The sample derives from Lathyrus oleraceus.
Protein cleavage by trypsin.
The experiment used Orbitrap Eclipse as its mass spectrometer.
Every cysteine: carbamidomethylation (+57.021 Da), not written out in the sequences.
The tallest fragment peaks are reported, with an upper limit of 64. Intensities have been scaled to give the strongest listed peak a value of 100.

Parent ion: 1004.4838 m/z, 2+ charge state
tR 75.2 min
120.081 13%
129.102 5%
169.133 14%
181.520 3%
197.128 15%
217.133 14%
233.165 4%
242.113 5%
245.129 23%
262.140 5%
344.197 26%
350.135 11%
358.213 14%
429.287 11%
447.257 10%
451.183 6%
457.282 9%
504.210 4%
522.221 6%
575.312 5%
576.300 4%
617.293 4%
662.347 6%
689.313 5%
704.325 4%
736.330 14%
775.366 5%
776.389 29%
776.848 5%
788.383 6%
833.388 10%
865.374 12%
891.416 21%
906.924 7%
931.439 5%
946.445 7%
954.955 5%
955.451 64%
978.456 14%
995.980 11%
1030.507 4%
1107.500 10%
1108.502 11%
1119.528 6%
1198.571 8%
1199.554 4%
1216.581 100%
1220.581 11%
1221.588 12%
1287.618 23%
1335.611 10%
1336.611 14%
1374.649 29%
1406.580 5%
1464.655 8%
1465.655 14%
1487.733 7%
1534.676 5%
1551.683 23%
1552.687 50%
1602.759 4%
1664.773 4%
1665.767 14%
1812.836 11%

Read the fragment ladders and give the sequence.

At charge 2+, a precursor m/z of 1004.4838 gives a neutral mass of 2006.953 Da.

y ladder from the C-terminus, baseline water + proton = 19.018:
y2 262.140: +243.122 = a gap consistent with D + K, or R + S
y4 447.257: +185.117 = a gap consistent with G + K
y5 576.300: +129.043 = E
y6 736.330: +160.030 = C(+57.02)
y7 865.374: +129.044 = E
y8 978.456: +113.082 = L/I
y9 1107.500: +129.044 = E
y10 1220.581: +113.081 = L/I
y11 1335.611: +115.030 = D
y12 1464.655: +129.044 = E
y13 1551.683: +87.028 = S
y14 1664.773: +113.090 = L/I
Beyond the last y ion, up to the whole peptide (MH+): 343.19 = a stretch that the mass alone does not identify

With a proton (1.007) as the starting point, the b ladder from the N-terminus reads:
b2 197.128: +196.121 = a gap consistent with P + V
b3 344.197: +147.069 = F
b4 457.282: +113.085 = L/I
b? 788.383: +331.101 = a stretch that the mass alone does not identify
b? 1030.507: +242.124 = a gap consistent with E + L/I, or K + N

From these steps alone: [196.121]FLSEDLELECE[185.117][243.122]. I and L are not distinguished.

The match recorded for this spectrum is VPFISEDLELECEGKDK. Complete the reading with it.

Gap 196.121 -> VP (196.121)
Gap 185.117 -> GK (185.116)
Gap 243.122 -> DK (243.122)
The peptide's calculated mass is 2006.951 Da.

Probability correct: 99%
Identified fragments:
  120.081 immonium F
  129.102 y1-H2O
  169.133 a2
  197.128 b2
  262.140 y2
  344.197 b3
  358.213 int PFI
  429.287 a4
  447.257 y4
  457.282 b4
  576.300 y5
  689.313 int PFISED
  736.330 y6
  788.383 b7
  865.374 y7
  931.439 b16++
  946.445 y16-NH3++
  954.955 y16++
  978.456 y8
  995.980 parent-NH3++
  1030.507 b9
  1107.500 y9
  1108.502 y9 M+1
  1220.581 y10
  1221.588 y10 M+1
  1335.611 y11
  1336.611 y11 M+1
  1464.655 y12
  1551.683 y13
  1664.773 y14